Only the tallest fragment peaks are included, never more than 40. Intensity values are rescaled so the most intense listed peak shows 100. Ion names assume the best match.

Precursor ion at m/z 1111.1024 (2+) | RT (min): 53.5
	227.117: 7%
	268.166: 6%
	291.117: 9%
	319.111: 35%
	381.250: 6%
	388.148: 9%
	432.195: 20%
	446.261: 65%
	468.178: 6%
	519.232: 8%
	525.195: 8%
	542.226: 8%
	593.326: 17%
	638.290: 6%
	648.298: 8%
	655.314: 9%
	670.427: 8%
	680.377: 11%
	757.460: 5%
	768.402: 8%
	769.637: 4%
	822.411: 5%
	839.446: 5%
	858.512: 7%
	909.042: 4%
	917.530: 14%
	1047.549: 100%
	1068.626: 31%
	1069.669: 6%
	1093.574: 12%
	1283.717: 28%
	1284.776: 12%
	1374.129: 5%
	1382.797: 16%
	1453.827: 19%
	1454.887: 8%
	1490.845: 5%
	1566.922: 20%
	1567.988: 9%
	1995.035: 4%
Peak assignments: internal PGI (268.166); internal PGIL (381.250); b4 (388.148); b5-NH3 (468.178); b6-NH3 (525.195); b6 (542.226); b7-NH3 (638.290); b7 (655.314); y6 (670.427); y7 (757.460); b8 (768.402); b9-NH3 (822.411); b9 (839.446); y8 (858.512); y18-NH3^2 (909.042); y18^2 (917.530); y10 (1068.626); y12 (1283.717); y13 (1382.797); y14 (1453.827); y15 (1566.922)
Rank 1: SEGNPGILAVSQPITSPEILAK
Confidence: probable, 90%
Competing matches: nothing close
PTMs: none
Calculated monoisotopic mass: 2220.2002 Da
Matched intensity: 40%
Protein match: Fermitin family homolog 2 (FERMT2, Q96AC1)
Protein positions: 214-235
Precursor neutral mass: 2220.190 Da
Stretches of unproven order: S1-N4, P5-G6, S11-Q12, P13-I14, P17-K22

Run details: The sample is from Homo sapiens. Fragmentation by HCD.